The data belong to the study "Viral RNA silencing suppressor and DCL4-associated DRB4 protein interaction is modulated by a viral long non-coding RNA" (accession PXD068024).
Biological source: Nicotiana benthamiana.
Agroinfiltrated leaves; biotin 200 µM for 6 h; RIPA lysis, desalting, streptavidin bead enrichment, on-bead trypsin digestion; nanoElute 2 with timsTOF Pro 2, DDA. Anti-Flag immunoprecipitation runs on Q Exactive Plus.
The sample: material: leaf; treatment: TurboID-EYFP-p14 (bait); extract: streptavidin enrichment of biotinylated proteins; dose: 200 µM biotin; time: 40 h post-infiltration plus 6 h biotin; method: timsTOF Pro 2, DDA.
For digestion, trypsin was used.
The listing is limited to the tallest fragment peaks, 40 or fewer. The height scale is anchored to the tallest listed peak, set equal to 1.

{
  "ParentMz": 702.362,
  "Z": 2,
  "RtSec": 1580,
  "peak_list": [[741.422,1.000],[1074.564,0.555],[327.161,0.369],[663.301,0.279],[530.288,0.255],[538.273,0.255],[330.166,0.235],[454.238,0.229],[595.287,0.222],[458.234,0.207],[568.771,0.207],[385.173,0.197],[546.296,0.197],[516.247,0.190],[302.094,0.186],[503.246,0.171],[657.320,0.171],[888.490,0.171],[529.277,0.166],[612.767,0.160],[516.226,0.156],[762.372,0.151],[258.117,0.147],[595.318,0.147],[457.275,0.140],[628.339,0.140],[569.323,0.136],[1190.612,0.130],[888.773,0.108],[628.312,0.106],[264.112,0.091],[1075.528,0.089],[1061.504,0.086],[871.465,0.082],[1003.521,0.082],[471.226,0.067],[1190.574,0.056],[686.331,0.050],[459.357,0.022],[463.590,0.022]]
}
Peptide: TLDADFLVASSHK
ID confidence: high, 99%
Other contenders: n/a
Modifications: none
Formula: C62H98N16O21
Explained intensity: 44%
Cleavages seen: 8 of 12
Source protein: cysteine desulfurase (LOC104232356, A0A1U7X2E5)
Order taken from the database: T1-L2, S10-K13
Marked peaks: 458.23 y4, 529.28 y5, 628.34 y6, 741.42 y7, 888.49 y8, 1003.52 y9, 1074.56 y10, 595.29 y11(2+), 330.17 b3, 516.23 b5, 663.30 b6, 871.47 y8-NH3